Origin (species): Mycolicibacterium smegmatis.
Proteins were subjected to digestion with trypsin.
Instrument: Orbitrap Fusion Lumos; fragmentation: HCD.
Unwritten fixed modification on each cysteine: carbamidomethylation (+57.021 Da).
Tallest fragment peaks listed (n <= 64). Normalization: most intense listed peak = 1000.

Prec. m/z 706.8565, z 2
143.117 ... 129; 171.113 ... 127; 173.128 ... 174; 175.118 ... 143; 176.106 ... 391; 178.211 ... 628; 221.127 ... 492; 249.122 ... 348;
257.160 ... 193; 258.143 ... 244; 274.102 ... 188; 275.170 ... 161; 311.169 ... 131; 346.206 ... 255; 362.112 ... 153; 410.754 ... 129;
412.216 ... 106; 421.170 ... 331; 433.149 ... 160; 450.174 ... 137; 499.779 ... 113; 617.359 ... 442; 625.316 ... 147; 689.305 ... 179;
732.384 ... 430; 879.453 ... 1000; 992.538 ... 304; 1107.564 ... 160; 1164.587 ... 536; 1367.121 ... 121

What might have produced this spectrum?
FTGDIFDTEVLR - secure

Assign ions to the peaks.
175.12 → y1
221.13 → a2
249.12 → b2
274.10 → internal TGD
421.17 → b4
617.36 → y5
732.38 → y6
879.45 → y7
992.54 → y8
1107.56 → y9
1164.59 → y10

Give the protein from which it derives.
NAD-dependent epimerase/dehydratase (MSMEI_6302, I7FUY2), residues 61 to 72; the same sequence is also encoded elsewhere (other genes: 1).

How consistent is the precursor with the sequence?
The error is +0.1 ppm relative to the theoretical m/z of 706.8564.

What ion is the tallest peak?
You are looking at y7 at m/z 879.453, which corresponds to the last 7 residues (FDTEVLR), charge 1+.

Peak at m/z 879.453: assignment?
You are looking at y7 at m/z 879.453, which corresponds to the last 7 residues (FDTEVLR), charge 1+.